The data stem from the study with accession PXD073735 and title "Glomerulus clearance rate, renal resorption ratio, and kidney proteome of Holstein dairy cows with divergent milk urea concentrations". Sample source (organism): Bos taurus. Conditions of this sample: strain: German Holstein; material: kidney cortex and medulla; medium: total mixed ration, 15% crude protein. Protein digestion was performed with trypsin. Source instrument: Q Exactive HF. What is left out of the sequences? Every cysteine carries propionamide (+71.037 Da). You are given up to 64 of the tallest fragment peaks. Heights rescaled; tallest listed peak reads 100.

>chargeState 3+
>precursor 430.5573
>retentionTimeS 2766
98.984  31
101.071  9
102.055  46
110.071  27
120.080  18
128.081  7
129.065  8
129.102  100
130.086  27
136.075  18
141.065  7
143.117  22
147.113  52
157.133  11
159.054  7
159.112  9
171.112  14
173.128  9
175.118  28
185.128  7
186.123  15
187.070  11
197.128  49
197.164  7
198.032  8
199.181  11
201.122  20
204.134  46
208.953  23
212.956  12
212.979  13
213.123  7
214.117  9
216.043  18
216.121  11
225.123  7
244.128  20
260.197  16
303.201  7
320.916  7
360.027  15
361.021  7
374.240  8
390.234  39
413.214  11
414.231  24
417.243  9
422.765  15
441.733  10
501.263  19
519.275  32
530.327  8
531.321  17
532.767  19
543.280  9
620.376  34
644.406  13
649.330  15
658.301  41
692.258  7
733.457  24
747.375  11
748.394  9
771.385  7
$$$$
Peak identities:
147.113 → y_1+ +K
204.134 → y_2+ +G
303.201 → y_3+ +V
390.234 → y_4+ +S
519.275 → y_5+ +E
747.375 → y_7+ +DL
244.128 → b_2+ +KD
414.231 → b_4+ +AV
543.280 → b_5+ +E
658.301 → b_6+ +D
771.385 → b_7+ +L
129.102 → y_1-H2O+
130.086 → y_1-NH3+
186.123 → y_2-H2O+
501.263 → y_5-H2O+
102.055 → E immonium
Proposed sequence: KDAVEDLESVGK
ID confidence: 99%
Monoisotopic mass: 1288.6511 Da | Precursor mass error: -0.8 ppm | Intensity explained: 42% | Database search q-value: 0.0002 | Organism: Homo sapiens | Termini: one end was not made by the enzyme